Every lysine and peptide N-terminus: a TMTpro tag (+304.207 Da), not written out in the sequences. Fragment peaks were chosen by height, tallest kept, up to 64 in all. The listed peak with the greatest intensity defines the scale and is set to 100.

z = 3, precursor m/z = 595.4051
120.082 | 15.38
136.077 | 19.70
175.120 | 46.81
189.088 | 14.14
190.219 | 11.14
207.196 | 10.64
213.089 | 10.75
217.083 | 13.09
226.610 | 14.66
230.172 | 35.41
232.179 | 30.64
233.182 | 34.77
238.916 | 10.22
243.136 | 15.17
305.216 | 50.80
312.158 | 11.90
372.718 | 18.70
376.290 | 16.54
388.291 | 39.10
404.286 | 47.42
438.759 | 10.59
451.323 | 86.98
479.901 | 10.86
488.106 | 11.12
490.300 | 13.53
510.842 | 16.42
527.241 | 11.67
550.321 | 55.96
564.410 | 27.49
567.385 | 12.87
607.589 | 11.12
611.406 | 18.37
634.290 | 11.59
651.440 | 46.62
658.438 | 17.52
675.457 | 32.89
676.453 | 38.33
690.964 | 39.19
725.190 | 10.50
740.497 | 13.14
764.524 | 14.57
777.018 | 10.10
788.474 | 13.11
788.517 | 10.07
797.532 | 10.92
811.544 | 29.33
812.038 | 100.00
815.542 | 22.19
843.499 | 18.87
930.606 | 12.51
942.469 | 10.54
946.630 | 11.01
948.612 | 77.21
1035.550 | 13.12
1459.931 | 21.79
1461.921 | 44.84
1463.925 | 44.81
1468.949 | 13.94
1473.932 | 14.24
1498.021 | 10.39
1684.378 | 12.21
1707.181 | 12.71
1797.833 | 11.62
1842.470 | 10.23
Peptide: VKPSISIK
Confidence in the match: 99%
Mods: only the fixed ones | Matched intensity: 31% | Backbone bonds with an ion: 6 of 7 | Species: Mus musculus | Precursor neutral mass: 1783.193 Da
Matched peaks:
120.082 | 15.38 <?>
136.077 | 19.70 <?>
175.120 | 46.81 <?>
189.088 | 14.14 <?>
190.219 | 11.14 <?>
207.196 | 10.64 <?>
213.089 | 10.75 <?>
217.083 | 13.09 <?>
226.610 | 14.66 <?>
230.172 | 35.41 <?>
232.179 | 30.64 <?>
233.182 | 34.77 <?>
238.916 | 10.22 <?>
243.136 | 15.17 <?>
305.216 | 50.80 <whole tag>
312.158 | 11.90 <?>
372.718 | 18.70 <?>
376.290 | 16.54 <a(1)>
388.291 | 39.10 <?>
404.286 | 47.42 <b(1)>
438.759 | 10.59 <?>
451.323 | 86.98 <y(1)>
479.901 | 10.86 <?>
488.106 | 11.12 <?>
490.300 | 13.53 <?>
510.842 | 16.42 <b(4)++>
527.241 | 11.67 <?>
550.321 | 55.96 <?>
564.410 | 27.49 <y(2)>
567.385 | 12.87 <b(5)++>
607.589 | 11.12 <?>
611.406 | 18.37 <?>
634.290 | 11.59 <?>
651.440 | 46.62 <y(3)>
658.438 | 17.52 <b(7)-H2O++>
675.457 | 32.89 <?>
676.453 | 38.33 <?>
690.964 | 39.19 <y(7)++>
725.190 | 10.50 <?>
740.497 | 13.14 <?>
764.524 | 14.57 <y(4)>
777.018 | 10.10 <?>
788.474 | 13.11 <?>
788.517 | 10.07 <?>
797.532 | 10.92 <?>
811.544 | 29.33 <?>
812.038 | 100.00 <?>
815.542 | 22.19 <?>
843.499 | 18.87 <?>
930.606 | 12.51 <y(6)-H2O>
942.469 | 10.54 <?>
946.630 | 11.01 <?>
948.612 | 77.21 <y(6)>
1035.550 | 13.12 <?>
1459.931 | 21.79 <?>
1461.921 | 44.84 <?>
1463.925 | 44.81 <?>
1468.949 | 13.94 <?>
1473.932 | 14.24 <?>
1498.021 | 10.39 <?>
1684.378 | 12.21 <?>
1707.181 | 12.71 <?>
1797.833 | 11.62 <?>
1842.470 | 10.23 <?>

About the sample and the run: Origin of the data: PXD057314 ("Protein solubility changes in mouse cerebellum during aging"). Sample species: Mus musculus. The sample: run type: fraction series; material: cerebellum; fraction: 42. Proteolytic enzyme: trypsin. Fragment spectra were generated by HCD and measured on Orbitrap Exploris 480.